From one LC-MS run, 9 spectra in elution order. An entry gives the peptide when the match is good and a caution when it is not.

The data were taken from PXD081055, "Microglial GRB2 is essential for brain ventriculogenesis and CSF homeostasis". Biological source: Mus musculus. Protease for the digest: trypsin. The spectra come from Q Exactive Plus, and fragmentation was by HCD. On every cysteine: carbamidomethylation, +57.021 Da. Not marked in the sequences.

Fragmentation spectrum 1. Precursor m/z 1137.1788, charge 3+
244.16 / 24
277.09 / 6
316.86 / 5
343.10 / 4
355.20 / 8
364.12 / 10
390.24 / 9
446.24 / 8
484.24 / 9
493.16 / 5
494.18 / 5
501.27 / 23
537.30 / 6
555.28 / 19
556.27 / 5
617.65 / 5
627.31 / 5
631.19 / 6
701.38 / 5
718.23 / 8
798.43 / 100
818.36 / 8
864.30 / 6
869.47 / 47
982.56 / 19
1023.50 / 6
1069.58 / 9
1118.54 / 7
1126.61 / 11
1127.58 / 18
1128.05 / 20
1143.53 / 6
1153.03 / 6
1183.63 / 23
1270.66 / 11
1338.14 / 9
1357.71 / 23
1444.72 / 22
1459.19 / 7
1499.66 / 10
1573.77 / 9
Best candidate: SEM(+15.99)ENQEQIEESKEQESSSGGSLAPTVQEPK selected as M+1 75%; alternatively SEM(+15.99)ENQEQ(+0.98)IEESKEQESSSGGSLAPTVQEPK 5%; alternatively SEM(+15.99)ENQEQIEESKEQ(+0.98)ESSSGGSLAPTVQEPK 5%
Species: Mus musculus
Assigned peaks, taking the likeliest candidate:
244.16: y2
277.09: internal EM(+15.99)
355.20: y3-H2O
364.12: b3
484.24: y4-NH3
493.16: b4
501.27: y4
555.28: internal PTVQE
627.31: y13-NH3++
701.38: y6
718.23: b6-NH3
798.43: y7
864.30: b7
869.47: y8
982.56: y9
1023.50: y20++
1069.58: y10
1126.61: y11
1143.53: y22-H2O++
1183.63: y12
1270.66: y13
1444.72: y15
1573.77: y16

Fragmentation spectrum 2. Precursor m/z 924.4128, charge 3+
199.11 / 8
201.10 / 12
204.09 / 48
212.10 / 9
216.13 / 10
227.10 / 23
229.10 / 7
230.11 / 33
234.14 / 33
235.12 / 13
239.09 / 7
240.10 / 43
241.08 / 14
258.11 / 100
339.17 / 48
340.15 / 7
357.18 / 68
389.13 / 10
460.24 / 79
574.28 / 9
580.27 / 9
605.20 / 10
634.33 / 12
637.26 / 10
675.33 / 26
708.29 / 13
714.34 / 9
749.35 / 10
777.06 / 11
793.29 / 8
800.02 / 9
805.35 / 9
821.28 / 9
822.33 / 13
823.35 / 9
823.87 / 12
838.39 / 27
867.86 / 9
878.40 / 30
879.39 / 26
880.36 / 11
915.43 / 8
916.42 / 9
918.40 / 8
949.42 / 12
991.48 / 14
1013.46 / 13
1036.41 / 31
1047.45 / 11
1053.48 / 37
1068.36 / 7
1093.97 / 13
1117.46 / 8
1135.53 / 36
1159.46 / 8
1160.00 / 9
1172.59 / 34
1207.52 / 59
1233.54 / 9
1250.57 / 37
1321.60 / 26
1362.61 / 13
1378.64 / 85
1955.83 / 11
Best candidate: QEVPMCTDSESKPEVSQYTNPESK selected as M+1 90%
Explained intensity: 63%; Backbone bonds with an ion: 11 of 23; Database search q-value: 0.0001; Species: Mus musculus
Assigned peaks:
199.11: internal PE-CO
201.10: internal PM-CO
212.10: internal NP
216.13: y2-H2O
227.10: internal PE
229.10: internal PM
230.11: a2
234.14: y2
240.10: b2-H2O
241.08: b2-NH3
258.11: b2
339.17: b3-H2O
340.15: b3-NH3
357.18: b3
389.13: internal PMC
460.24: y4
574.28: y5
605.20: internal PMCTD
675.33: y6
805.35: y21+++
838.39: y7
918.40: prec-NH3+++
949.42: y8-NH3
1013.46: y18++
1053.48: y9
1135.53: y10-NH3
1207.52: y21++
1321.60: y23++
1378.64: y12

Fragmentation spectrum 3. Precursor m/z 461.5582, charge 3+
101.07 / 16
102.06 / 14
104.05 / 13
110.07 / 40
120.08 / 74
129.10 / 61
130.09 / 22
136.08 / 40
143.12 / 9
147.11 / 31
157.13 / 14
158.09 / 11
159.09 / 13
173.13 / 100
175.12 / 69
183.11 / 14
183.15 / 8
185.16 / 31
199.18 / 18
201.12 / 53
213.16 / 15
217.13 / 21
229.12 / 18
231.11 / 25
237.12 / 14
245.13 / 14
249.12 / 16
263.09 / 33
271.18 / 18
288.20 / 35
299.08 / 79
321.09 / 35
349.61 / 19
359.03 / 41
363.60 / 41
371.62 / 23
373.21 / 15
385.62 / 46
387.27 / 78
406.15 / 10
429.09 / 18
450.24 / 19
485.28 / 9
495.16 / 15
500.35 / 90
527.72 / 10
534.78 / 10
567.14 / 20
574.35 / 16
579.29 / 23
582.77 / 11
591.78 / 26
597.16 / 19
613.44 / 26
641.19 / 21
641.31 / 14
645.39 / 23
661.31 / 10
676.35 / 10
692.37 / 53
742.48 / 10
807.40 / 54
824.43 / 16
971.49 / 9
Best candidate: TSGNQDEILVIR, carrying a calcium ion in place of two protons (+37.947 Da) at an undetermined site 90%
Species: Mus musculus
Assigned peaks:
101.07: imm(Q)
102.06: imm(E)
158.09: y1-NH3
175.12: y1
271.18: y2-NH3
288.20: y2
387.27: y3
500.35: y4
613.44: y5
641.19: b6
641.31: y11++
742.48: y6

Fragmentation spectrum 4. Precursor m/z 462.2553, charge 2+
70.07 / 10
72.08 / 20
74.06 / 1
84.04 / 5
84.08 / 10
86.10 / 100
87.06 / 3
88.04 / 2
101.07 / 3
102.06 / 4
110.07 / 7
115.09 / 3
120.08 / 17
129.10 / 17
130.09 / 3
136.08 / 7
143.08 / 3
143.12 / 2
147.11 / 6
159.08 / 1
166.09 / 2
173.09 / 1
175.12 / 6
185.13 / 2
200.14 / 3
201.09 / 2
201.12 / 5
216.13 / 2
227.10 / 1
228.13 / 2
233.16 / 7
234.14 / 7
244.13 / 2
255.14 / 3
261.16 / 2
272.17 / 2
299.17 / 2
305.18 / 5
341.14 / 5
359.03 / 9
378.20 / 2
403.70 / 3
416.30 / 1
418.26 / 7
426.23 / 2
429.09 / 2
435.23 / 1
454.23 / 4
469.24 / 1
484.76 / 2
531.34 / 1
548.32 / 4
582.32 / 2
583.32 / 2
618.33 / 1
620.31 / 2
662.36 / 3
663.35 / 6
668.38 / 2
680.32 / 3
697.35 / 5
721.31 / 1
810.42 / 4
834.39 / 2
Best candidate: IFN(+0.98)LYPR 90%
Explained intensity: 46%; Backbone bonds with an ion: 4 of 6; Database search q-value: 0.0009
Assigned peaks:
70.07: imm(P)
86.10: imm(L/I)
120.08: imm(F)
136.08: imm(Y)
175.12: y1
233.16: a2
255.14: y2-NH3
261.16: b2
272.17: y2
548.32: y4
663.35: y5

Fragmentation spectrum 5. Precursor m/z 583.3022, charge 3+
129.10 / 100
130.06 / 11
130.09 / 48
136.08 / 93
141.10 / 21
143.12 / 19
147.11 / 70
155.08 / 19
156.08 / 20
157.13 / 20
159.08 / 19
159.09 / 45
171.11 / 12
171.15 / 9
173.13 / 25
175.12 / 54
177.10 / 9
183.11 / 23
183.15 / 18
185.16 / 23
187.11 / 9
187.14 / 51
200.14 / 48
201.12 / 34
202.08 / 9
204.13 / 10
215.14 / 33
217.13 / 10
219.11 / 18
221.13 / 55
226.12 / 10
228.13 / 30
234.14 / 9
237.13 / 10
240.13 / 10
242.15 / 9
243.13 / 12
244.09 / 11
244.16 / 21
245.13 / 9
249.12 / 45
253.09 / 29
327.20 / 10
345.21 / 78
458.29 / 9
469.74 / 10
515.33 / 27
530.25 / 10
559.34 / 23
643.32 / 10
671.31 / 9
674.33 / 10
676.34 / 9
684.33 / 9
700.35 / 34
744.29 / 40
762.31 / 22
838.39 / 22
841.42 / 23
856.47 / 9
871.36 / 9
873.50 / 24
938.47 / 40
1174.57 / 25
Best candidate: N(+0.98)HSTSFSLSNLTLPTK 90%
Explained intensity: 29%; Backbone bonds with an ion: 7 of 15; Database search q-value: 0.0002; Species: Mus musculus
Assigned peaks:
129.10: y1-H2O
130.09: y1-NH3
147.11: y1
253.09: b2
327.20: y3-H2O
345.21: y3
458.29: y4
559.34: y5
744.29: b7-H2O
762.31: b7
856.47: y8-NH3
873.50: y8

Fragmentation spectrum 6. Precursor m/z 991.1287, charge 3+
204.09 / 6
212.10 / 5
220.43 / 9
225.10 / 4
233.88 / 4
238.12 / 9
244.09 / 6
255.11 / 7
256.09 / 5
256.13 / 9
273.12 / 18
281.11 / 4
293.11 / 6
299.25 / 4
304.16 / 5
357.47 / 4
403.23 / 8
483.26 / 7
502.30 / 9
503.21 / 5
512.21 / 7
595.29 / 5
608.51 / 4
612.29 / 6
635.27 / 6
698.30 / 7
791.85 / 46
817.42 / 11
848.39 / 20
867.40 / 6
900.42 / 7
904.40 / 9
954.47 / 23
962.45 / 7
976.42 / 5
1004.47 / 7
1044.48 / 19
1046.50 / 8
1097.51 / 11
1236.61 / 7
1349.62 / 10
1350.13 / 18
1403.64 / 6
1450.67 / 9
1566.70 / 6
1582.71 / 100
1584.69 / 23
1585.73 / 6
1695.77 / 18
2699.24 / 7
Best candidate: NSAPSALNEYEVLPNGCEAHWEVVER selected as M+1 85%
Explained intensity: 62%; Backbone bonds with an ion: 9 of 25; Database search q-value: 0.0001; Species: Mus musculus
Assigned peaks:
212.10: internal PN
238.12: internal SAP-H2O
244.09: internal NE
255.11: b3-H2O
256.09: b3-NH3
256.13: internal SAP
273.12: b3
293.11: internal EY
304.16: y2
403.23: y3
502.30: y4
612.29: internal PSALNE
791.85: y13++
817.42: y6
848.39: y14++
954.47: y7
962.45: y16++
1349.62: y23++
1350.13: y23++ M+1
1582.71: y13
1695.77: y14

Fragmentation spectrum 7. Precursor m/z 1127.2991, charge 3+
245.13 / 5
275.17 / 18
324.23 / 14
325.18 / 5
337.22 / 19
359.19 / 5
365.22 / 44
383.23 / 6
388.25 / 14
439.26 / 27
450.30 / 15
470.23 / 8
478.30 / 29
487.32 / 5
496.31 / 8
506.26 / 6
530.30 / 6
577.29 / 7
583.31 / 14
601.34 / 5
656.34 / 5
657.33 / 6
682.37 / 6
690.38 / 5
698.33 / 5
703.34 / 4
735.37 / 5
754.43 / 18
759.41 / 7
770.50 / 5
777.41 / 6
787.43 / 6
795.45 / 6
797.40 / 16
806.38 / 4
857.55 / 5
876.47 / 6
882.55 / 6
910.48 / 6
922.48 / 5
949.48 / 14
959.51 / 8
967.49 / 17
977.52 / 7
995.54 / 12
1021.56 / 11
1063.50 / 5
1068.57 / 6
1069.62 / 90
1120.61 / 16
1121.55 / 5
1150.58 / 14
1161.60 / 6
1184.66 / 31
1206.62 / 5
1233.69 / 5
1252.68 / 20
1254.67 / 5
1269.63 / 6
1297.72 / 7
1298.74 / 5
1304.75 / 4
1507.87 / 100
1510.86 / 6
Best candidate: LFSSALASVTLDTSPGPLIPLLDPDSGLLVLAGK selected as M+2 90%
Explained intensity: 61%; Backbone bonds with an ion: 14 of 33; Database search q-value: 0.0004; Species: Mus musculus
Assigned peaks:
275.17: y3
324.23: internal PLI
365.22: internal PGPL
388.25: y4
439.26: internal PLLD
478.30: internal PGPLI
487.32: y5
506.26: b5
583.31: internal PDSGLL
601.34: b6-H2O
690.38: b7
754.43: y15++
759.41: b8-H2O
770.50: y8
777.41: b8
857.55: y9
876.47: b9
959.51: b10-H2O
977.52: b10
1069.62: y11
1120.61: prec-H2O+++
1184.66: y12
1297.72: y13
1507.87: y15

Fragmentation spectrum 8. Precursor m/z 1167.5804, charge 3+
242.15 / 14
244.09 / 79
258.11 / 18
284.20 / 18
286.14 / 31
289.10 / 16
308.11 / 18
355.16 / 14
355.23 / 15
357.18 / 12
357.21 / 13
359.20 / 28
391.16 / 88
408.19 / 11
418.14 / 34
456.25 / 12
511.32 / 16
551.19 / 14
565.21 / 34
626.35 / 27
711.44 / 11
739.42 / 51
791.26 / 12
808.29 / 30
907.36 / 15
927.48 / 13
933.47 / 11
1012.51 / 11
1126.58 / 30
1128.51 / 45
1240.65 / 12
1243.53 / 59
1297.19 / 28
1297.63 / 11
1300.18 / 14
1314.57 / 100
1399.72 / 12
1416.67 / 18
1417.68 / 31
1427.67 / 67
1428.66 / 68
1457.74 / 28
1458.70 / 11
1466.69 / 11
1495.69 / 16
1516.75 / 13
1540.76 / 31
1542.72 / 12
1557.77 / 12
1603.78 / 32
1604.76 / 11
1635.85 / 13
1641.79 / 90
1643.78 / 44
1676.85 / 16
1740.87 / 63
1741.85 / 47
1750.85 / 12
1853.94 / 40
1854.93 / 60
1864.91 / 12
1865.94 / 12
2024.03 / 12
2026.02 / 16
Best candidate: NEFCQEVIDLGGLGILVTLLADCNDHQDLVK selected as M+2 99%
Explained intensity: 62%; Backbone bonds with an ion: 15 of 30; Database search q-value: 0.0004; Species: Mus musculus
Assigned peaks:
244.09: b2
258.11: internal QE
284.20: internal LGI
286.14: internal DLG
289.10: internal CQ
308.11: internal FC
357.18: internal QEV
391.16: b3
418.14: internal CQE
551.19: b4
565.21: internal EFCQ
739.42: y6
791.26: b6-NH3
808.29: b6
907.36: b7
927.48: y16++
1012.51: y18++
1128.51: y9
1243.53: y10
1314.57: y11
1427.67: y12
1540.76: y13
1641.79: y14
1740.87: y15
1741.85: b16-NH3
1853.94: y16
1854.93: y16 M+1
2024.03: y18

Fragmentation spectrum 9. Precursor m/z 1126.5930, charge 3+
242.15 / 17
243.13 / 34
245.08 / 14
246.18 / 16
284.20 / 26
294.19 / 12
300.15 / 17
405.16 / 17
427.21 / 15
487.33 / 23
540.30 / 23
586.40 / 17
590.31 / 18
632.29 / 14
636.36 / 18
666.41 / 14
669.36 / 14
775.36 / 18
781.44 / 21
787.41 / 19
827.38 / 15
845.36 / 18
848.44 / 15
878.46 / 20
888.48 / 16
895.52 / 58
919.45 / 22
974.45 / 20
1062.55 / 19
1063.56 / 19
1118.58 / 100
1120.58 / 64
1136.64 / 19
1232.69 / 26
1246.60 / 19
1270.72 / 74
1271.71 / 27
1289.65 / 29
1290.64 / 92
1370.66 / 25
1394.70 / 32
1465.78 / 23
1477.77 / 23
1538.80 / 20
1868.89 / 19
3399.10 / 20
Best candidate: LELPLTDILQPFCLAN(+0.98)AAYLGSQEMVQIVK selected as M+2 90%
Explained intensity: 32%; Backbone bonds with an ion: 8 of 29; Species: Mus musculus
Assigned peaks:
243.13: b2
246.18: y2
300.15: internal LAN(+0.98)
405.16: internal PFC
487.33: y4
586.40: y5
895.52: b8
1118.58: y10
1120.58: y20++
1136.64: b10
1465.78: y13